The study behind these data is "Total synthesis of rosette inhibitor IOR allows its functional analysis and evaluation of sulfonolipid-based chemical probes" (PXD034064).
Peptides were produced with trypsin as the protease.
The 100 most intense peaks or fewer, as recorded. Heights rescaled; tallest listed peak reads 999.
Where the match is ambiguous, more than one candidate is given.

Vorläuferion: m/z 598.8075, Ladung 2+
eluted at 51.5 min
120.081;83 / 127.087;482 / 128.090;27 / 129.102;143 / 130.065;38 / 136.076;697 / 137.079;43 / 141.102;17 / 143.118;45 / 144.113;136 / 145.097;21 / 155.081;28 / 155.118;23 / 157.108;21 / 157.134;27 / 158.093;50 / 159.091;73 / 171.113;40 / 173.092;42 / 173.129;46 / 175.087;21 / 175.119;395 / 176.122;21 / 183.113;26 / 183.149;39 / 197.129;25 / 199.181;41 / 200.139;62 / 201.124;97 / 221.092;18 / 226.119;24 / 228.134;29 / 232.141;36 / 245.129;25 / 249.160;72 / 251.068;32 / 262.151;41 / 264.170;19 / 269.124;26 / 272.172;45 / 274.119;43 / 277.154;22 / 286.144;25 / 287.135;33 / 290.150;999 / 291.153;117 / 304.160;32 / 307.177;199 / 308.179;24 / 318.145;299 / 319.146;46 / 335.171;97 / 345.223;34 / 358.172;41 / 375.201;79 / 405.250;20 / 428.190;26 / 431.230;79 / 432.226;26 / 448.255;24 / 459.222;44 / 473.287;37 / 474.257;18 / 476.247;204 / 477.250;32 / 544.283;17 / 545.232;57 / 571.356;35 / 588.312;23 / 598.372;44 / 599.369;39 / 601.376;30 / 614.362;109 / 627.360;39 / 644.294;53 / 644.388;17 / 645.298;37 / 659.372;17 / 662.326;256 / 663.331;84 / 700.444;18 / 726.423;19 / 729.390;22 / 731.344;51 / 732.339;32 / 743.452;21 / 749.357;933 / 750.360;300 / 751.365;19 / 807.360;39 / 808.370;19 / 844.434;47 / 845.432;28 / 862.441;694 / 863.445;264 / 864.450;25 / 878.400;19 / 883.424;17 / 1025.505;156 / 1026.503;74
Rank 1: K[+43.0058]YISWTAER, probability 85%
Mods: carbamylation on K1; Chemical formula: C54H81N15O16; Intensity explained: 64%; From protein: Nicotinate phosphoribosyltransferase (PTSG_10034, F2UPB4); Protein positions: 337-345; Measured neutral mass: 1195.600 Da; Order taken from the database: none
Fragment annotation:
175.119 y(1)
304.160 y(2)
375.201 y(3)
476.247 y(4)
662.326 y(5)
749.357 y(6)
862.441 y(7)
1025.505 y(8)
335.171 b(2)
448.255 b(3)
157.108 y(1)-H2O
158.093 y(1)-NH3
287.135 y(2)-NH3
358.172 y(3)-NH3
459.222 y(4)-NH3
731.344 y(6)-H2O
844.434 y(7)-H2O
318.145 b(2)-NH3
431.230 b(3)-NH3
144.113 a(1)
307.177 a(2)
145.097 int(TA-CO)
155.081 int(TA-H2O)
173.092 int(TA)
173.129 int(IS-CO)
183.113 int(IS-H2O)
201.124 int(IS)
249.160 int(YI-CO)
274.119 int(SW)
277.154 int(YI)
136.076 immonium Y
159.091 immonium W
137.079 immonium Y 13C
176.122 y(1) 13C
308.179 a(2) 13C
319.146 b(2)-NH3 13C
477.250 y(4) 13C
663.331 y(5) 13C
750.360 y(6) 13C
751.365 y(6) 13C2
845.432 y(7)-H2O 13C
863.445 y(7) 13C
864.450 y(7) 13C2
1026.503 y(8) 13C